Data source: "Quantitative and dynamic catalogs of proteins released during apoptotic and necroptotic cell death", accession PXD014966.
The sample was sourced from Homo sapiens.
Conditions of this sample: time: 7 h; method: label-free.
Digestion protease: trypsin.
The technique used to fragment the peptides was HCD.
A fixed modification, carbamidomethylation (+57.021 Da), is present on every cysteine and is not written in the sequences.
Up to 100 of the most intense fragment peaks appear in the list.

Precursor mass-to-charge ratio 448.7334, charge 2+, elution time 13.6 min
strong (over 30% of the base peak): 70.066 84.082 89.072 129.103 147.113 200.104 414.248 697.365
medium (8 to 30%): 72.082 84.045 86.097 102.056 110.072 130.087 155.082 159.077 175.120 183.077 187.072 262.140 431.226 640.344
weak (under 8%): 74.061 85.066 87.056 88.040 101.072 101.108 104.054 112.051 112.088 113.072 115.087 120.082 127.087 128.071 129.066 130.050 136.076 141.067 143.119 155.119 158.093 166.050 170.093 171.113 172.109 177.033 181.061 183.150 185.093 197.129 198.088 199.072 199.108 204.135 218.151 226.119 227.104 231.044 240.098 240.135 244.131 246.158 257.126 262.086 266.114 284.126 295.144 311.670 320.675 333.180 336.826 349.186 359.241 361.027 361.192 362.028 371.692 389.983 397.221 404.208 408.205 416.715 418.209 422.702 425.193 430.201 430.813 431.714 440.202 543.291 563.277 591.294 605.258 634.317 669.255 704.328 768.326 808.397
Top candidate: AQGPEPAAR
Probability: 99%
Elemental formula: C37H61N13O13 | Calculated monoisotopic mass: 895.4512 Da | Mass error: +1.2 ppm | Backbone bonds with an ion: 6 of 8 | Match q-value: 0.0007 | Protein match: Codanin-1 (CDAN1, Q8IWY9) | Position in protein: 999-1007 | Organism: Homo sapiens | Precursor neutral mass: 895.452 Da
Annotation: 70.07 (Imm-P) | 84.05 (Imm-E-H2O) | 101.07 (Imm-Q) | 102.06 (Imm-E) | 112.09 (Imm-R-NH3) | 158.09 (y1-NH3+) | 172.11 (a2+) | 175.12 (y1+) | 183.08 (b2-NH3+) | 200.10 (b2+) | 240.10 (b3-NH3+) | 240.14 (PAA internal) | 246.16 (y2+) | 257.13 (b3+) | 266.11 (GPE-H2O internal) | 284.13 (GPE internal) | 311.67 (y6-H2O++) | 320.68 (y6++) | 349.19 (y7++) | 397.22 (y4-NH3+) | 404.21 (y8-H2O++) | 414.25 (y4+) | 543.29 (y5+) | 640.34 (y6+) | 697.37 (y7+) | 808.40 (y8-NH3+)